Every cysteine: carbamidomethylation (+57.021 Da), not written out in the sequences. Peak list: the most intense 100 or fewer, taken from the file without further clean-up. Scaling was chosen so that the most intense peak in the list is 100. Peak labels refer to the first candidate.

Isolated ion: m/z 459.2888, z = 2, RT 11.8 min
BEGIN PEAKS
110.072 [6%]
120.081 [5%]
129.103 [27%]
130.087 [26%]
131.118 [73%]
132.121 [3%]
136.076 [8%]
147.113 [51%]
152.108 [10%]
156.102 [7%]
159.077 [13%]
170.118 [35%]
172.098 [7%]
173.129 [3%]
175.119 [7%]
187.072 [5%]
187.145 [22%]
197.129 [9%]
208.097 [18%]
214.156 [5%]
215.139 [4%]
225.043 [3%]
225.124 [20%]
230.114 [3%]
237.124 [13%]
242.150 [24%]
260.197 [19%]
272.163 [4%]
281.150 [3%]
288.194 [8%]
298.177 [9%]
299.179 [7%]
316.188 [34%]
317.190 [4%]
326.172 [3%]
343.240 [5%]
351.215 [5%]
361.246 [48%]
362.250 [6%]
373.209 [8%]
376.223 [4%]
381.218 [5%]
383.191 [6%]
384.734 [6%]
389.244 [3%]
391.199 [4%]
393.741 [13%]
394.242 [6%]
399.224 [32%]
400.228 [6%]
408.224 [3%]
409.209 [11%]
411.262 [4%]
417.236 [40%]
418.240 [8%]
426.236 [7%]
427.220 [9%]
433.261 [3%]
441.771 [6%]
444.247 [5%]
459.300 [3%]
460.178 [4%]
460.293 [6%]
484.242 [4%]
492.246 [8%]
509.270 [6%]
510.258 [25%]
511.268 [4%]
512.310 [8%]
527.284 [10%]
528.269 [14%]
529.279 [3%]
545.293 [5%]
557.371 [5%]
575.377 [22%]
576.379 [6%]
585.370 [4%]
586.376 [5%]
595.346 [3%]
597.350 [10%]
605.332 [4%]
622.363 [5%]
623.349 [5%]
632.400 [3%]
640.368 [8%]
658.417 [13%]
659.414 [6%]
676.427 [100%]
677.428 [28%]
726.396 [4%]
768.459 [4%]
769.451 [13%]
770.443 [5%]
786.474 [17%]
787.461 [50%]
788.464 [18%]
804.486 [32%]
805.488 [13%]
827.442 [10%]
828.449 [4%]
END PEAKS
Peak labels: 147.113 y1 +K, 260.197 y2 +I, 361.246 y3 +T, 575.377 y4 +K[+86.0368], 288.194 y4++, 676.427 y5 +T, 804.486 y6 +Q, 242.150 b2 +LQ, 129.103 y1-H2O, 130.087 y1-NH3, 557.371 y4-H2O, 658.417 y5-H2O, 786.474 y6-H2O, 787.461 y6-NH3, 393.741 y6-H2O++, 225.124 b2-NH3, 326.172 b3-NH3, 640.368 b5-H2O, 214.156 a2, 187.145 int(TI-CO), 197.129 int(TI-H2O), 215.139 int(TI), 230.114 int(QT), 298.177 int(TK[+86.0368]-H2O), 316.188 int(TK[+86.0368]), 399.224 int(TK[+86.0368]T-H2O), 417.236 int(TK[+86.0368]T), 426.236 int(QTK[+86.0368]-H2O), 444.247 int(QTK[+86.0368]), 545.293 int(QTK[+86.0368]T), 317.190 int(TK[+86.0368]) iso1, 362.250 y3 iso1, 394.242 y6-H2O++ iso1, 400.228 int(TK[+86.0368]T-H2O) iso1, 418.240 int(TK[+86.0368]T) iso1, 576.379 y4 iso1, 677.428 y5 iso1, 788.464 y6-NH3 iso1, 805.488 y6 iso1
Putative IDs:
  LQTK[+86.0368]TIK 90%
Mass error: +4.0 ppm | Matched intensity: 61% | Bond coverage: 6 of 6 | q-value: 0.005 | Neutral mass: 916.563 Da

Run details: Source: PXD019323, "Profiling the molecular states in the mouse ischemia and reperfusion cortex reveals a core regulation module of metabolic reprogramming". The biological material was derived from Mus musculus. The protease here was trypsin. For these measurements the instrument was Q Exactive Plus and fragmentation was done by HCD.